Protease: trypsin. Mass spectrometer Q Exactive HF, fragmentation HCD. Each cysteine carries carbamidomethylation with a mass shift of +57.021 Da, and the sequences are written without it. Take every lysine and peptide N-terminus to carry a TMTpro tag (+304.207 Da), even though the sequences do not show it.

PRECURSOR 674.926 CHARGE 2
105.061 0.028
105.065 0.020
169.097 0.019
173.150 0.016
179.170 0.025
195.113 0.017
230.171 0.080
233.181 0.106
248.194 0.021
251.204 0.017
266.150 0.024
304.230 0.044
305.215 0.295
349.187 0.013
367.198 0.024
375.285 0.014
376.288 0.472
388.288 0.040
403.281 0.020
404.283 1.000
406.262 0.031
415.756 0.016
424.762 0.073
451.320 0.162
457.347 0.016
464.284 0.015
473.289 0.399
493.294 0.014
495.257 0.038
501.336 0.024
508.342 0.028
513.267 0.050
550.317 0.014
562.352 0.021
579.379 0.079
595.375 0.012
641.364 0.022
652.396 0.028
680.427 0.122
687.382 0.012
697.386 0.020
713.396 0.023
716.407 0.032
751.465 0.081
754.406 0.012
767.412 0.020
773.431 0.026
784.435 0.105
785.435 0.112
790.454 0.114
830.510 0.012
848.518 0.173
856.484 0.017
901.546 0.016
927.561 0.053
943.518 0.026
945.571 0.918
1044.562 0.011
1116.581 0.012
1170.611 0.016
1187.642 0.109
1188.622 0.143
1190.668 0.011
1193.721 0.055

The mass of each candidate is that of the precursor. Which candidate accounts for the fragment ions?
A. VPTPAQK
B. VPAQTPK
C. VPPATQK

Best fit: C
Count of matched b and y ions: 8 for A, 7 for B and 10 for C.

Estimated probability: 99%
Peak labels:
* 169.097 = int PA
* 195.113 = int PP
* 266.150 = int PPA
* 305.215 = intact tag
* 367.198 = int PPAT
* 376.288 = a1
* 404.283 = b1
* 415.756 = y5-H2O 2+
* 424.762 = y5 2+
* 451.320 = y1
* 464.284 = y6-H2O 2+
* 473.289 = y6 2+
* 495.257 = int PPATQ
* 501.336 = b2
* 562.352 = y2-NH3
* 579.379 = y2
* 680.427 = y3
* 751.465 = y4
* 830.510 = y5-H2O
* 848.518 = y5
* 927.561 = y6-H2O
* 945.571 = y6